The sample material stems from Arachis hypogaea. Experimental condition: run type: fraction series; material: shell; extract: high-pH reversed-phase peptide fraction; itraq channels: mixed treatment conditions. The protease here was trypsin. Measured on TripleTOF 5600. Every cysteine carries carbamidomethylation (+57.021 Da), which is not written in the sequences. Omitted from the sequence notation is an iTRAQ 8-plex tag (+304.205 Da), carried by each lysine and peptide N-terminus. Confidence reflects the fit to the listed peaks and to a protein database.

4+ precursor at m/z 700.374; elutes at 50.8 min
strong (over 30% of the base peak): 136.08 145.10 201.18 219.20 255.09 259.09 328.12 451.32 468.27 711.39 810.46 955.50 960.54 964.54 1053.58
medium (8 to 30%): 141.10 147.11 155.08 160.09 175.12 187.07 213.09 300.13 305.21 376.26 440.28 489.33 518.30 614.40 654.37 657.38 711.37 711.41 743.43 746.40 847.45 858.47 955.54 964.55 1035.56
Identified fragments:
m/z 451.32: y1 +K
m/z 743.43: y3 +EY
m/z 858.47: y4 +D
m/z 955.50: y5 +P
m/z 468.27: b1 +Y
m/z 654.37: b3 +VS
m/z 711.39: b4 +G
m/z 810.46: b5 +V
m/z 1053.58: b8 +ATA
m/z 964.54: b7-H2O
m/z 1035.56: b8-H2O
m/z 440.28: a1
m/z 136.08: Y immonium
Sequence: YVSGVATALLGSGEFSPDEYK
Posterior probability: 0.90
Runners-up: none
Elemental formula: C113[13C]14H196N28[15N]2O40
Backbone bonds with an ion: 9 of 20